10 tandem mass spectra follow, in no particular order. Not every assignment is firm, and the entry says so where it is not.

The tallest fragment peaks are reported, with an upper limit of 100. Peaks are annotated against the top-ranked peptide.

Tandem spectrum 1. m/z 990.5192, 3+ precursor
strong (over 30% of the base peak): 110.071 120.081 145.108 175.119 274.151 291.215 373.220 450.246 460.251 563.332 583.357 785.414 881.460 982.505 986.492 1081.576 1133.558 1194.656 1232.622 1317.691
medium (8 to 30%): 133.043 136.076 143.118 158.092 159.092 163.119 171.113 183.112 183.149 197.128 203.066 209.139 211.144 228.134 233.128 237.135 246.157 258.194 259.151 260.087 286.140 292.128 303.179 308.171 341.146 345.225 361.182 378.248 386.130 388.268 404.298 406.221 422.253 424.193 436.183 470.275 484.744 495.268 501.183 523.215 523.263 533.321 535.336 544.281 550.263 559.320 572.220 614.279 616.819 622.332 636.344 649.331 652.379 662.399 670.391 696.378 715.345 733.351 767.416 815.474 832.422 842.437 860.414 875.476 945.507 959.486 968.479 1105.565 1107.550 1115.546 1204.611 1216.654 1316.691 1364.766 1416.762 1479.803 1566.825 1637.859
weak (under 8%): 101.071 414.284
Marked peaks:
mz,ion
175.119,y1
361.182,y3
460.251,y4
559.320,y5
696.378,y6
767.416,y7
881.460,y8
982.505,y9
1081.576,y10
1194.656,y11
1364.766,y13
1479.803,y14
1566.825,y15
1637.859,y16
274.151,b1
373.220,b2
470.275,b3
583.357,b4
670.391,b5
785.414,b6
842.437,b7
986.492,b9
1133.558,b10
1232.622,b11
158.092,y1-NH3
652.379,b5-H2O
968.479,b9-H2O
1115.546,b10-H2O
246.157,a1
345.225,a2
1105.565,a10
143.118,int. VA-CO
171.113,int. VA
183.149,int. PI-CO
197.128,int. VP
203.066,int. SN(deam)
209.139,int. HV-CO
211.144,int. PI
237.135,int. HV
260.087,int. SN(deam)G
286.140,int. DGL
292.128,int. SGF
308.171,int. AHV
424.193,int. TNAH
110.071,H immonium
120.081,F immonium
145.108,cleaved tag
Putative IDs:
* (itraq4)-EVPISN(deam)GSGFVVASDGLIVTNAHVVADR as its M+1 isotope (confidence 90%)
Neutral mass: 2968.536 Da (M+1 peak)

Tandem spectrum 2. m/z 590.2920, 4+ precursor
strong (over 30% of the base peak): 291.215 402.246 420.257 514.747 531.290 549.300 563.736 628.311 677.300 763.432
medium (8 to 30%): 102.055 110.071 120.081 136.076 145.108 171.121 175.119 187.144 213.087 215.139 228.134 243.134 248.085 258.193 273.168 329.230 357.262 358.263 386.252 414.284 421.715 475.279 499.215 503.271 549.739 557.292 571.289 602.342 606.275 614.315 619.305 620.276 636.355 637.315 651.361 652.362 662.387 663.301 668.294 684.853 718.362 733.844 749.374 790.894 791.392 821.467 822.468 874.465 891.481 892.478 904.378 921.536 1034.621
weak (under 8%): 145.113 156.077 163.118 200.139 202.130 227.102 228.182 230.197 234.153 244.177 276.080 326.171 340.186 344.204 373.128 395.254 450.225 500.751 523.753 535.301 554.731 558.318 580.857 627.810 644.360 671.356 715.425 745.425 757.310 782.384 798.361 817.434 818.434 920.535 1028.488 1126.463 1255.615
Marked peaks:
mz,ion
291.215,y1
420.257,y2
549.300,y3
662.387,y4
763.432,y5
892.478,y6
202.130,b1
273.168,b2
344.204,b3
644.360,b6
499.215,b9^2
1126.463,b10
563.736,b10^2
620.276,b11^2
677.300,b12^2
733.844,b13^2
798.361,b14^2
402.246,y2-H2O
531.290,y3-H2O
745.425,y5-H2O
874.465,y6-H2O
421.715,b8-H3PO4^2
450.225,b9-H3PO4^2
1028.488,b10-H3PO4
514.747,b10-H3PO4^2
554.731,b10-H2O^2
571.289,b11-H3PO4^2
1255.615,b12-H3PO4
628.311,b12-H3PO4^2
668.294,b12-H2O^2
684.853,b13-H3PO4^2
749.374,b14-H3PO4^2
187.144,int. TL-CO
200.139,int. LN-CO
215.139,int. TL
228.134,int. LN
243.134,int. EL
102.055,E immonium
145.108,cleaved tag
Putative IDs:
* (itraq4)-GAAGSRS(ph)EGELNLETLEEK(itraq4) (confidence 80%)
* (itraq4)-GAAGS(ph)RSEGELNLETLEEK(itraq4) (confidence 15%)
Neutral mass: 2357.139 Da

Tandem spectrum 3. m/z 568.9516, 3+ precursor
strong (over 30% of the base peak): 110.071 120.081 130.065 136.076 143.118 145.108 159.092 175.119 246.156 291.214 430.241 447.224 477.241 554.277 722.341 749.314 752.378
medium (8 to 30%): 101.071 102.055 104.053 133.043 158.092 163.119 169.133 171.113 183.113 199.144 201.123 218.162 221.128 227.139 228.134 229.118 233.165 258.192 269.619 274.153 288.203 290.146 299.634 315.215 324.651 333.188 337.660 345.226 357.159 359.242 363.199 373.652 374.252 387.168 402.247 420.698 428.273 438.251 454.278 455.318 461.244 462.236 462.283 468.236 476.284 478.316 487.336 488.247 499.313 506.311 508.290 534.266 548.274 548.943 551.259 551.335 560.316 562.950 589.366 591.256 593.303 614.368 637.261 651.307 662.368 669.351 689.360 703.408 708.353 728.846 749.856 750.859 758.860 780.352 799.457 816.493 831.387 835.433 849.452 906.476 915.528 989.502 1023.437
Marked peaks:
mz,ion
175.119,y1
333.188,y3
461.244,y4
560.316,y5
420.698,y7^2
477.241,y8^2
246.156,b1
359.242,b2
506.311,b3
752.378,b5
158.092,y1-NH3
468.236,y8-H2O^2
218.162,a1
478.316,a3
562.950,prec-H2O^3
101.071,Q immonium
104.053,M immonium
120.081,F immonium
145.108,cleaved tag
Putative IDs:
* (itraq4)-TIFMDLIEVQSAR, carrying a calcium ion in place of two protons (+37.947 Da) at an undetermined site (confidence 90%)
Neutral mass: 1703.833 Da

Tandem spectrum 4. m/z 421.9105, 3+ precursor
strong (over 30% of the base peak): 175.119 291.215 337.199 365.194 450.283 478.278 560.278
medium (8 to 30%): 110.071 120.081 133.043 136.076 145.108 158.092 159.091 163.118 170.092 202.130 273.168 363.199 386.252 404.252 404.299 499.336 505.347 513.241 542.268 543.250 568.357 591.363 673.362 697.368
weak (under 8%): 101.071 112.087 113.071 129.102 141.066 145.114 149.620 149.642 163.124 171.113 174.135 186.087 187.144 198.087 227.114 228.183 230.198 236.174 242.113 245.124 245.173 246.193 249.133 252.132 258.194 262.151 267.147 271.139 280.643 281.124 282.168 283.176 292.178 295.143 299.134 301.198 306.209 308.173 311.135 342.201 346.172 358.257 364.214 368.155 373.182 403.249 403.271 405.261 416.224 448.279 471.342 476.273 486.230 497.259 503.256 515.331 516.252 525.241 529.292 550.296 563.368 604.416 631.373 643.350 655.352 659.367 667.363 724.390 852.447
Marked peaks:
mz,ion
175.119,y1
262.151,y2
363.199,y3
503.256,y5
252.132,y5^2
560.278,y6
280.643,y6^2
673.362,y7
202.130,b1
365.194,b2
478.278,b3
591.363,b4
158.092,y1-NH3
245.124,y2-NH3
346.172,y3-NH3
416.224,y4-H2O
486.230,y5-NH3
542.268,y6-H2O
543.250,y6-NH3
655.352,y7-H2O
174.135,a1
337.199,a2
450.283,a3
563.368,a4
113.071,int. S(-h2o)A-CO
141.066,int. S(-h2o)A
171.113,int. IG
198.087,int. GS(-h2o)A
242.113,int. S(-h2o)AT
299.134,int. GS(-h2o)AT
112.087,R-NH3 immonium
136.076,Y immonium
145.108,cleaved tag
Putative IDs:
* (itraq4)-GYLLIGS(-h2o)ATSR (confidence 80%)
* another sequence or form (confidence 20%)
Neutral mass: 1262.710 Da

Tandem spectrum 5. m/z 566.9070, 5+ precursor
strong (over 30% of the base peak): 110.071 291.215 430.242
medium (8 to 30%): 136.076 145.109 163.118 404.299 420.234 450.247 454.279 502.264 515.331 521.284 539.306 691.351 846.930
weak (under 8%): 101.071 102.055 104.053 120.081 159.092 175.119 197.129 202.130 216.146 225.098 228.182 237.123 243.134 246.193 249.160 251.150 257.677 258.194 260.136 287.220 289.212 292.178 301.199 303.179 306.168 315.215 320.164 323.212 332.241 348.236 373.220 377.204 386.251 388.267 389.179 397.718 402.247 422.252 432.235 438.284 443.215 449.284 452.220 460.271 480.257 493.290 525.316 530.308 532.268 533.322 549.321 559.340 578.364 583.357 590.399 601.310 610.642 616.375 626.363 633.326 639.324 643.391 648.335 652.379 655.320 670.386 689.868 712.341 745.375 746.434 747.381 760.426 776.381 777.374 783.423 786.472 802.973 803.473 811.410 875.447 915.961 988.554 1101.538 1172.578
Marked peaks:
mz,ion
291.215,y1
404.299,y2
216.146,b1
303.179,b2
450.247,b3
521.284,b4
633.326,b9^2
689.868,b10^2
747.381,b11^2
811.410,b12^2
846.930,b13^2
610.642,b14^3
648.335,b15^3
691.351,b16^3
515.331,y3-NH3
643.391,y4-NH3
432.235,b3-H2O
422.252,a3
493.290,a4
243.134,int. LE
251.150,int. HL
101.071,Q immonium
102.055,E immonium
104.053,M immonium
110.071,H immonium
120.081,F immonium
145.109,cleaved tag
Putative IDs:
* (itraq4)-ASFAPMEDK(itraq4)LN(deam)QAHLEVQQLK(itraq4) (confidence 98%)
Error: -2.6 ppm
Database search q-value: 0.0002
Neutral mass: 2829.499 Da

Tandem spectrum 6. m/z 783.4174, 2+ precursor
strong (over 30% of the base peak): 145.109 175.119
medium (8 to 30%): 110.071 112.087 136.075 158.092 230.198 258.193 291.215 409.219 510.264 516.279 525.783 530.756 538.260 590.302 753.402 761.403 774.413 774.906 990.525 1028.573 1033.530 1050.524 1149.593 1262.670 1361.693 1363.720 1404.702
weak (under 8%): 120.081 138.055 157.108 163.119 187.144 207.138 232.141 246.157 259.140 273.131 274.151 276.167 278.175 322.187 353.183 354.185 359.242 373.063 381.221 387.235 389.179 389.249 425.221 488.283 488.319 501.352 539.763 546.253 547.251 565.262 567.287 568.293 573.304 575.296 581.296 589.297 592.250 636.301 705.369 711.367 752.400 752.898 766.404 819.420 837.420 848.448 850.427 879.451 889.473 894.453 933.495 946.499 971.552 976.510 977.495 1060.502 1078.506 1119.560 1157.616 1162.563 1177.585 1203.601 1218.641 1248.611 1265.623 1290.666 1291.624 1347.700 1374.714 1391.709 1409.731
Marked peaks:
mz,ion
175.119,y1
276.167,y2
389.249,y3
488.319,y4
971.552,y9
1028.573,y10
1157.616,y11
258.193,b1
409.219,b2
538.260,b3
1078.506,b9
1177.585,b10
1290.666,b11
1391.709,b12
157.108,y1-H2O
158.092,y1-NH3
259.140,y2-NH3
1291.624,y12-NH3
1060.502,b9-H2O
230.198,a1
381.221,a2
510.264,a3
1050.524,a9
1149.593,a10
1262.670,a11
1363.720,a12
774.413,prec-H2O^2
774.906,prec-NH3^2
353.183,int. GPPT
112.087,R-NH3 immonium
145.109,cleaved tag
Putative IDs:
* (itraq4)-LEEGPPTSTVLTR + a sodium ion in place of a proton (+21.982 Da) (site open) (confidence 90%)
Neutral mass: 1564.820 Da

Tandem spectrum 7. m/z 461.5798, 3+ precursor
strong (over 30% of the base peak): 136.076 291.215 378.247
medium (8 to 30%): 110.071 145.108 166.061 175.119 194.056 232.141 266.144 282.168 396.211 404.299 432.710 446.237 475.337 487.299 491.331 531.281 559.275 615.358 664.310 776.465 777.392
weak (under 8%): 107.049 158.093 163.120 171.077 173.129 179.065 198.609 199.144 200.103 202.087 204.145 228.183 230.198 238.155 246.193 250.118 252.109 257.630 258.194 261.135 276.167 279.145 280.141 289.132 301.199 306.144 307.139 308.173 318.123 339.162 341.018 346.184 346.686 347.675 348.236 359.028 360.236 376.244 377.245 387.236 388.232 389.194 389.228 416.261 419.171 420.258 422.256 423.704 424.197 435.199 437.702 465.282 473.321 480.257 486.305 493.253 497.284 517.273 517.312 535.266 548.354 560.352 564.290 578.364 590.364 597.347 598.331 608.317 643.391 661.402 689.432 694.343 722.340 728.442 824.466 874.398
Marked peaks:
mz,ion
291.215,y1
378.247,y2
491.331,y3
578.364,y4
661.402,y5
824.466,y6
282.168,b1
396.211,b2
198.609,b2^2
559.275,b3
280.141,b3^2
722.340,b4
360.236,y2-H2O
473.321,y3-H2O
560.352,y4-H2O
643.391,y5-H2O
874.398,b6-H2O
437.702,b6-H2O^2
531.281,a3
694.343,a4
171.077,int. T(-h2o)S
110.071,H immonium
136.076,Y immonium
145.108,cleaved tag
Putative IDs:
* (itraq4)-HNYYT(-h2o)SISK(itraq4) (confidence 75%)
* (itraq4)-HNYYTS(-h2o)ISK(itraq4) (confidence 15%)
Neutral mass: 1381.718 Da

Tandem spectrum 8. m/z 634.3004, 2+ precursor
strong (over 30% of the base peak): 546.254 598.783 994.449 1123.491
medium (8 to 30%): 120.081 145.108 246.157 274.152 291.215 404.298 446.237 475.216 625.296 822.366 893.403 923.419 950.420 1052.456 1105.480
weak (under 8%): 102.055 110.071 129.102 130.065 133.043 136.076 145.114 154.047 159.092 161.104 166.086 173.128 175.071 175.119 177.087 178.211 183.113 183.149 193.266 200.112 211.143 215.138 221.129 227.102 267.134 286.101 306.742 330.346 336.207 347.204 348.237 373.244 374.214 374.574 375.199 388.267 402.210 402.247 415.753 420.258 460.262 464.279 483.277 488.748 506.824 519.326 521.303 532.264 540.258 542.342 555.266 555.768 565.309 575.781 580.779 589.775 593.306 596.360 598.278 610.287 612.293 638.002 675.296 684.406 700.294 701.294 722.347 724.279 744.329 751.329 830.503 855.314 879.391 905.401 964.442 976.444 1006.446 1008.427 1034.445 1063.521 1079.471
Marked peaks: no assignments
Putative IDs: no peptide assigned
Neutral mass: 1266.586 Da

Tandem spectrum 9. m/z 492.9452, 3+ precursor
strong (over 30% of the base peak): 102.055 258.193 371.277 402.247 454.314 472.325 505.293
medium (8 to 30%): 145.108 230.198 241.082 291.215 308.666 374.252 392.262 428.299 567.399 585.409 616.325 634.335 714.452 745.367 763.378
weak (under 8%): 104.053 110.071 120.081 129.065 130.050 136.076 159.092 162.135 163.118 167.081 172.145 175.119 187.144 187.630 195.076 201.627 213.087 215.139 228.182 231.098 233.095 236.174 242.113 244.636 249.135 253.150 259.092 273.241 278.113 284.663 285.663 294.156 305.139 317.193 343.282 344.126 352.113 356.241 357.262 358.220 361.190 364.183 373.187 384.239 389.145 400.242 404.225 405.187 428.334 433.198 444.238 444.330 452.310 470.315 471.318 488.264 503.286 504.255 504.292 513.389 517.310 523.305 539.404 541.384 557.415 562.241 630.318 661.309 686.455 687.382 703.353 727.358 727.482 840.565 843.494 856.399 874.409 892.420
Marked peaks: no assignments
Putative IDs: no reliable match
Neutral mass: 1475.814 Da

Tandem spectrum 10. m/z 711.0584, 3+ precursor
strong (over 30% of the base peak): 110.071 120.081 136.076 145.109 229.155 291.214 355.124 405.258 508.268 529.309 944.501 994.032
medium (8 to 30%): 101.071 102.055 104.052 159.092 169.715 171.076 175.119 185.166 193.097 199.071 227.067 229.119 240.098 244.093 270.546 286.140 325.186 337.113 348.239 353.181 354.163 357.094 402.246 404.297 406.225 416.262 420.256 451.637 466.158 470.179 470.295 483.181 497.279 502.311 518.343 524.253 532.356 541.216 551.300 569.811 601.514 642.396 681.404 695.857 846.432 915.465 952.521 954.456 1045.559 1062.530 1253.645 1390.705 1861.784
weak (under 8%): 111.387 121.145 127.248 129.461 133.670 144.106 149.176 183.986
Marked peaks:
mz,ion
291.214,y1
532.356,y3
406.225,y5^2
569.811,y8^2
1253.645,y9
1390.705,y10
695.857,y10^2
944.501,y15^2
529.309,b4
642.396,b5
497.279,b8^2
402.246,y2-NH3
286.140,int. GID
101.071,Q immonium
102.055,E immonium
110.071,H immonium
145.109,cleaved tag
Putative IDs:
* (itraq4)-VGIDLVHDVVEQELQK(itraq4) plus a sodium ion in place of a proton (+21.982 Da), site not determined (confidence 90%)
Neutral mass: 2130.153 Da

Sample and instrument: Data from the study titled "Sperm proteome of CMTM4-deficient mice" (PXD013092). Sample source (organism): Mus musculus. Conditions of this sample: material: sperm; itraq mix: Cmtm4 knockout and wild type. Proteins were proteolysed with trypsin. Spectrometer: Q Exactive.